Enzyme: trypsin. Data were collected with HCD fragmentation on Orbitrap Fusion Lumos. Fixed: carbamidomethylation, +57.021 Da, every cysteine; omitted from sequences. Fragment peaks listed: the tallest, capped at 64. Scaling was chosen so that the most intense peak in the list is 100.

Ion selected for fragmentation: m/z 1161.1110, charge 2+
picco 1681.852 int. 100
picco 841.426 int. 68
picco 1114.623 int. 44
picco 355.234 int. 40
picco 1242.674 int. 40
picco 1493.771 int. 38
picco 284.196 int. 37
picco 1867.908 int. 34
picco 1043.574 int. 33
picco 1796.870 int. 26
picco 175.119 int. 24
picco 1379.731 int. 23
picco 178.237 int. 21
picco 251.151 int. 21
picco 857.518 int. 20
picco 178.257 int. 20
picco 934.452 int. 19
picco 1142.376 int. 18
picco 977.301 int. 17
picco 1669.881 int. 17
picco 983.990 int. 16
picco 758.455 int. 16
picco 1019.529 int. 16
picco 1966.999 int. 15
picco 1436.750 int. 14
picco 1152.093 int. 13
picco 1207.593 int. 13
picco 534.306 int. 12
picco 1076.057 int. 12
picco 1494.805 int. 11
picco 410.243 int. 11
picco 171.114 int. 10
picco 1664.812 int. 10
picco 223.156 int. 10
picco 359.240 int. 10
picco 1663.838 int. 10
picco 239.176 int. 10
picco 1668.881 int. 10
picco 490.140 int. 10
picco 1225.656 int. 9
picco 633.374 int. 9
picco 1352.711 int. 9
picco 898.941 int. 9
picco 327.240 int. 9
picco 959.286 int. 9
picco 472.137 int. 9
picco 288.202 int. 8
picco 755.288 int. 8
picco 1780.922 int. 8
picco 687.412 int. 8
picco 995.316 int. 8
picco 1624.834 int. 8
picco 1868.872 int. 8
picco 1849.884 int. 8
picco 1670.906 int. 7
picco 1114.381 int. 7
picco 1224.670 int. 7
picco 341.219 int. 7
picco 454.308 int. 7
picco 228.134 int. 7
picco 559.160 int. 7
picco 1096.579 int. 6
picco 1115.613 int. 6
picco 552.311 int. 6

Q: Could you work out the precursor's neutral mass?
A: Result 2320.207 Da; calc: (m/z − 1.00728) × 2.

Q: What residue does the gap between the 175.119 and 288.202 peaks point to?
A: The residue mass of leucine or isoleucine (L/I) is 113.084, which matches the gap of 113.083.

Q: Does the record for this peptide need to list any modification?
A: No, none.

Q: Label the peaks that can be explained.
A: 175.119 [y1 +R] | 288.202 [y2 +L] | 359.240 [y3 +A] | 687.412 [y6 +SQL] | 758.455 [y7 +A] | 857.518 [y8 +V] | 1043.574 [y10 +GE] | 1114.623 [y11 +A] | 1242.674 [y12 +Q] | 1379.731 [y13 +H] | 1436.750 [y14 +G] | 1493.771 [y15 +G] | 1624.834 [y16 +M] | 1681.852 [y17 +G] | 841.426 [y17++] | 1796.870 [y18 +D] | 898.941 [y18++] | 1867.908 [y19 +A] | 934.452 [y19++] | 1966.999 [y20 +V] | 983.990 [y20++] | 1019.529 [y21++ +A] | 1076.057 [y22++ +L] | 171.114 [b2 +GL] | 284.196 [b3 +L] | 355.234 [b4 +A] | 454.308 [b5 +V] | 1207.593 [b13] | 1849.884 [b20] | 1224.670 [y12-H2O] | 1225.656 [y12-NH3] | 1663.838 [y17-H2O] | 1664.812 [y17-NH3] | 327.240 [a4] | 1152.093 [precursor-H2O++]

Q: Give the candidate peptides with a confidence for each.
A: GLLAVADGMGGHQAGEVASQLALR - 0.99

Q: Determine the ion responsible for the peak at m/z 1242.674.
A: The ion at m/z 1242.674 is y12, corresponding to the last 12 residues (QAGEVASQLALR), charge 1+.